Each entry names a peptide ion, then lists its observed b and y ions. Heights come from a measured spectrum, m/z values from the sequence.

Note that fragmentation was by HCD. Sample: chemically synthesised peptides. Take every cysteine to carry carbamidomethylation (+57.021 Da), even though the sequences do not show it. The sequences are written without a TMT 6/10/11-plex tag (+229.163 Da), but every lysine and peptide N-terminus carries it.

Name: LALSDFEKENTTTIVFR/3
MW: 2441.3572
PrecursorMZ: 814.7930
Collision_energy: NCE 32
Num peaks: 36
175.119 89 y(1)
322.187 22 y(2)
343.254 94 b(1)
414.291 80 b(2)
421.256 18 y(3)
527.375 43 b(3)
534.340 11 y(4)
614.407 17 b(4)
635.388 14 y(5)
681.905 25 b(8) 2+
719.417 38 y(10) 2+
729.434 100 b(5)
736.435 15 y(6)
746.427 31 b(9) 2+
783.938 8 y(11) 2+
803.448 26 b(10) 2+
837.483 15 y(7)
853.972 15 b(11) 2+
857.472 91 y(12) 2+
876.503 14 b(6)
904.496 15 b(12) 2+
914.986 9 y(13) 2+
951.526 32 y(8)
955.020 34 b(13) 2+
958.502 23 y(14) 2+
1005.545 22 b(7)
1011.562 15 b(14) 2+
1015.044 22 y(15) 2+
1050.562 43 y(16) 2+
1061.096 12 b(15) 2+
1080.568 22 y(9)
1134.630 26 b(16) 2+
1437.826 6 y(10)
1566.869 3 y(11)
1713.937 2 y(12)
1915.996 3 y(14)

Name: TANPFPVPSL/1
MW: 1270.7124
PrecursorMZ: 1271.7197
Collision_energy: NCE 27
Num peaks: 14
316.187 11 y(3)
331.218 3 b(1)
402.255 8 b(2)
512.308 9 y(5)
516.298 40 b(3)
613.351 11 b(4)
659.376 2 y(6)
756.429 22 y(7)
760.419 100 b(5)
857.472 6 b(6)
870.472 6 y(8)
941.509 2 y(9)
956.540 98 b(7)
1140.625 7 b(9)

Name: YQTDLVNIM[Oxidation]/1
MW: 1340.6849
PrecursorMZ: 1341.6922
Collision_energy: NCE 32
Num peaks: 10
166.053 1 y(1)
279.137 1 y(2)
393.234 12 b(1)
521.292 15 b(2)
622.340 8 b(3)
737.367 100 b(4)
850.451 65 b(5)
949.519 59 b(6)
1063.562 61 b(7)
1176.646 23 b(8)

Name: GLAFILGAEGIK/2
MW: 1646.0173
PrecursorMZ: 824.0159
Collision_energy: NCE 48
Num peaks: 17
287.192 62 b(1)
376.276 34 y(1)
400.276 71 b(2)
471.313 100 b(3)
489.360 6 y(2)
546.381 17 y(3)
618.381 73 b(4)
675.424 6 y(4)
731.465 22 b(5)
746.461 3 y(5)
803.482 7 y(6)
844.549 5 b(6)
901.571 6 b(7)
916.567 4 y(7)
972.608 2 b(8)
1029.651 2 y(8)
1101.651 2 b(9)

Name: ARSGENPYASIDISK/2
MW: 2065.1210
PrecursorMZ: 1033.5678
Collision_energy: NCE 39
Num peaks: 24
301.207 37 b(1)
376.276 100 y(1)
457.308 21 b(2)
463.308 80 y(2)
471.254 18 b(7) 2+
544.340 5 b(3)
552.785 14 b(8) 2+
576.392 77 y(3)
588.304 14 b(9) 2+
601.362 12 b(4)
688.362 7 b(11) 2+
691.419 24 y(4)
730.405 61 b(5)
745.875 17 b(12) 2+
804.503 7 y(5)
844.447 46 b(6)
891.535 18 y(6)
962.572 15 y(7)
1104.564 12 b(8)
1175.601 6 b(9)
1222.688 18 y(9)
1375.717 6 b(11)
1490.744 100 b(12)
1690.860 5 b(14)

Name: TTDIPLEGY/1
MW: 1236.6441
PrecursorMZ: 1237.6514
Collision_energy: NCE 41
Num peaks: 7
182.081 2 y(1)
239.103 1 y(2)
331.218 9 b(1)
432.266 7 b(2)
547.292 100 b(3)
660.377 4 b(4)
757.429 2 b(5)